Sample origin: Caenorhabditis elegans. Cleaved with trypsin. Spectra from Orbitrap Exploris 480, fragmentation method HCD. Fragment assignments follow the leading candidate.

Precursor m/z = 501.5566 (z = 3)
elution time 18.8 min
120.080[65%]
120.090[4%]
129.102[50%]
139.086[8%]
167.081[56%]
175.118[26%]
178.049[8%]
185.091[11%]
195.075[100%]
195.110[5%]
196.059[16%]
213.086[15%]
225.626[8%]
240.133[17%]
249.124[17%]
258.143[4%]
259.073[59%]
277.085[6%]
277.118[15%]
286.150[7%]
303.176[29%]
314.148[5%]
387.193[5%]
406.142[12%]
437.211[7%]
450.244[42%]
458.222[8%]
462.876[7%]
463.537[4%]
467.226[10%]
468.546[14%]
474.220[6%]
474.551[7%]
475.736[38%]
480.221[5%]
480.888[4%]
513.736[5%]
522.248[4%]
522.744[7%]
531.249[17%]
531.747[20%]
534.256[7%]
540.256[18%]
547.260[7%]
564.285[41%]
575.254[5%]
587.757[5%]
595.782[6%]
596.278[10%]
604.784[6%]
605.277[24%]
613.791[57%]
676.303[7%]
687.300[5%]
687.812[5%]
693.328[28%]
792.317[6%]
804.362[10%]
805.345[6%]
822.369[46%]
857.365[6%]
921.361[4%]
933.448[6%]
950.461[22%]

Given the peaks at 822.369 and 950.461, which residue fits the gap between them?
The observed gap, 128.092, agrees with the residue mass of lysine (K), 128.095.

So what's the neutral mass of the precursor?
1501.648 Da; that is (m/z − 1.00728) times 3.

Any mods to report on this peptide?
Yes, report oxidation on M2.

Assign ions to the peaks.
120.080 = imm(F); 175.118 = y(1); 213.086 = b(2)-64; 225.626 = y(3)(2+); 240.133 = internal EK-18; 249.124 = internal FE-28; 258.143 = internal EK; 259.073 = b(2)-18; 277.085 = b(2); 277.118 = internal FE; 286.150 = y(2)-17; 303.176 = y(2); 406.142 = b(3)-18; 450.244 = y(3); 467.226 = y(7)-17(2+); 475.736 = y(7)(2+); 480.221 = precursor-64(3+); 531.249 = y(8)-18(2+); 531.747 = y(8)-17(2+); 534.256 = internal FEKE; 540.256 = y(8)(2+); 547.260 = y(4)-17; 564.285 = y(4); 604.784 = y(9)-18(2+); 605.277 = y(9)-17(2+); 613.791 = y(9)(2+); 676.303 = y(5)-17; 693.328 = y(5); 792.317 = b(6)-18; 804.362 = y(6)-18; 805.345 = y(6)-17; 822.369 = y(6); 921.361 = b(7)-18; 950.461 = y(7)

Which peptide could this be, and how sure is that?
1. EM[Oxidation]FEKEENFQR [99%]